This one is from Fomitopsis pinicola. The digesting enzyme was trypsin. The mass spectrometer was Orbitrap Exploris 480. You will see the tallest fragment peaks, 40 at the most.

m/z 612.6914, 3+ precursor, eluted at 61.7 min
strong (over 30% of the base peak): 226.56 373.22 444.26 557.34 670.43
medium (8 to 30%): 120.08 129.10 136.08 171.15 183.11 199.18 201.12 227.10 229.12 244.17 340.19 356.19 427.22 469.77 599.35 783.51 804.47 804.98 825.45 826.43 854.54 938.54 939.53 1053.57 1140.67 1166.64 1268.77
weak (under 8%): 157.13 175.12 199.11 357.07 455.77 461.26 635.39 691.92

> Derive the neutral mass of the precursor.
Result 1835.052 Da; calc: (m/z − 1.00728) × 3.

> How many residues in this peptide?
The peptide has 17 residues.

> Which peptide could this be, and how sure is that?
IDPEIKGTQALILAPTR
Confidence: very strong

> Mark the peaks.
y1 (175.12), internal-PT (199.11), a2 (201.12), internal-PE (227.10), b2 (229.12), b6-NH3++ (340.19), y3-NH3 (356.19), y3 (373.22), y4 (444.26), y5 (557.34), y6 (670.43), y7 (783.51), y15++ (804.47), y8 (854.54), y11 (1140.67), b11 (1166.64), y12 (1268.77)

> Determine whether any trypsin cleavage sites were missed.
The chain stayed uncut after K6, which makes 1.